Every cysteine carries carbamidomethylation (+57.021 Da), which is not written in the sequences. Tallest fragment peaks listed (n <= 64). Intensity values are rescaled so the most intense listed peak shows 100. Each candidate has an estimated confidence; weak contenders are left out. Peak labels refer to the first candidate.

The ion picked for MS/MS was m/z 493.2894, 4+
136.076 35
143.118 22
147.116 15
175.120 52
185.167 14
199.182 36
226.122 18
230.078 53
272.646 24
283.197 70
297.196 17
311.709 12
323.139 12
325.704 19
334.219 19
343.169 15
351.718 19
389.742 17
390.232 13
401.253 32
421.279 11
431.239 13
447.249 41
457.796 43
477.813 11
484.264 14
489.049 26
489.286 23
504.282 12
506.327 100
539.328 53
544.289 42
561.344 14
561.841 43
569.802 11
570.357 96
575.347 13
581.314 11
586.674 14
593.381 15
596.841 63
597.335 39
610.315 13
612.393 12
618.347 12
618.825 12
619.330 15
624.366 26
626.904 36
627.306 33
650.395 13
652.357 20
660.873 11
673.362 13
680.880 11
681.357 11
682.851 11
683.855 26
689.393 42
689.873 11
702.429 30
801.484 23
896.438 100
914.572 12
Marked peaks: [(136.076, "Imm-Y"), (175.120, "y1"), (185.167, "a2"), (297.196, "b5++"), (325.704, "b6++"), (351.718, "y6++"), (401.253, "y7++"), (447.249, "b8++"), (457.796, "y8++"), (539.328, "y9++"), (593.381, "b5"), (596.841, "y10++"), (624.366, "y16+++"), (650.395, "b6"), (652.357, "y11-NH3++"), (660.873, "y11++"), (702.429, "y6"), (914.572, "y8")]
Plausible peptides: {"VLK[Dimethyl]SHGQDYLVGNK[Dimethyl]LSR": "high"}
Molecular formula: C88H148N26O25
Monoisotopic mass: 1969.1109 Da
Backbone bonds with an ion: 9 of 16
Neutral mass: 1969.128 Da

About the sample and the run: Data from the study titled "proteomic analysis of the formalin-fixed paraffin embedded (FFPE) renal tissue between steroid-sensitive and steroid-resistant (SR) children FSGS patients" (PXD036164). Sample: Homo sapiens. The sample: material: kidney biopsy, formalin-fixed paraffin-embedded; clinical group: focal segmental glomerulosclerosis (children). The sample was digested using trypsin. Instrument: Q Exactive HF, HCD.